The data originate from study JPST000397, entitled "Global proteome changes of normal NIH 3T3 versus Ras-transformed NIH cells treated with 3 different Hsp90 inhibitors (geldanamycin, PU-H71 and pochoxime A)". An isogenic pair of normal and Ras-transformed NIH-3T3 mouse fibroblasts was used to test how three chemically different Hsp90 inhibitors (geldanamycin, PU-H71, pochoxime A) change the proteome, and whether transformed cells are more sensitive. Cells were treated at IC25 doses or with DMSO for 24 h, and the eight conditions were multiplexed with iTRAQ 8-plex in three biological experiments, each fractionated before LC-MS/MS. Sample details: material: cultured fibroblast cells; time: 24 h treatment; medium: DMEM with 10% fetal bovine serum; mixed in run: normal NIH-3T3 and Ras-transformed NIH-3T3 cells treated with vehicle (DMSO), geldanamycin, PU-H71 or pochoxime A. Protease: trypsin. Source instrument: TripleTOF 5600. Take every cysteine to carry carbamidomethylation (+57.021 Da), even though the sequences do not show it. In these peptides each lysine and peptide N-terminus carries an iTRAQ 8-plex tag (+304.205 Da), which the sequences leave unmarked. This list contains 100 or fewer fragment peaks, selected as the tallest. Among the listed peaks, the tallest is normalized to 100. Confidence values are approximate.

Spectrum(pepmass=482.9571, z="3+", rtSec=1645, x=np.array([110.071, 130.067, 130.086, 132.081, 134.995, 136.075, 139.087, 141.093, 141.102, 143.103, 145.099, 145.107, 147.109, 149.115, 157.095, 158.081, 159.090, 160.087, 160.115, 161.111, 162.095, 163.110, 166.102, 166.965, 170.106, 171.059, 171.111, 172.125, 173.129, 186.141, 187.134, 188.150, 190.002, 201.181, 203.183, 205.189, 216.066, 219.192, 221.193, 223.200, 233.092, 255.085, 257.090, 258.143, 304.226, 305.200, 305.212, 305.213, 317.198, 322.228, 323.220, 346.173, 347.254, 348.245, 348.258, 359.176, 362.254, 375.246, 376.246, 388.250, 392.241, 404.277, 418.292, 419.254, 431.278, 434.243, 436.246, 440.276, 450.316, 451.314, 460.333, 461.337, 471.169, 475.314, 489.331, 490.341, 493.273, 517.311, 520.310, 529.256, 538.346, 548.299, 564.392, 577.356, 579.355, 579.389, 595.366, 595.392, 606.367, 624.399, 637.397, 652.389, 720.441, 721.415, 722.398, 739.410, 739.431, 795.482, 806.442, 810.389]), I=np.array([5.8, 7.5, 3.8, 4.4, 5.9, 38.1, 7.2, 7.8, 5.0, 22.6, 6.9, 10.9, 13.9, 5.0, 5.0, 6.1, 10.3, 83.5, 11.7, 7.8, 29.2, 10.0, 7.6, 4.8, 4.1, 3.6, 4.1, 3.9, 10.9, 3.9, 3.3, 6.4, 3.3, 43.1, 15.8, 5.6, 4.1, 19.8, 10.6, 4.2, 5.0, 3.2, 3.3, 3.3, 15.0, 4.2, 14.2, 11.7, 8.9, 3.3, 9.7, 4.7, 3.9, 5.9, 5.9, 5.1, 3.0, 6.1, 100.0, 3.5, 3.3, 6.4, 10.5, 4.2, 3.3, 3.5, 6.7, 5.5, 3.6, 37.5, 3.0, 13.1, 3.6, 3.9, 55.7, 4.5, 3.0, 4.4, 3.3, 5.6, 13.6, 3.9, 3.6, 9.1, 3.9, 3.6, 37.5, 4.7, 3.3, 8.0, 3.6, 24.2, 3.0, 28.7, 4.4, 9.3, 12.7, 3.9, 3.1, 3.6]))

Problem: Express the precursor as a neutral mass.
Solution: 1445.849 Da [(m/z − 1.00728) × 3].

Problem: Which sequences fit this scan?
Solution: ALYSLGSK 99%

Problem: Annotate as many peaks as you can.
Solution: b(1) at 376.246, b(2) at 489.331, immonium Y at 136.075, y(3) at 595.366, y(1) at 451.314, b(4)-H2O at 721.415, b(3) at 652.389, tag ion at 305.212, y(2) at 538.346, a(2) at 461.337, y(3)-H2O at 577.356, a(3) at 624.399, y(5) at 795.482, int. SLG at 258.143

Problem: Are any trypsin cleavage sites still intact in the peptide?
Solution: None.

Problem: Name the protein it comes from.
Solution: ADP-ribosylhydrolase ARH1 (Adprh, P54923), residues 348 to 355.

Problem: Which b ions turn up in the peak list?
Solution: b1, b2 and b3.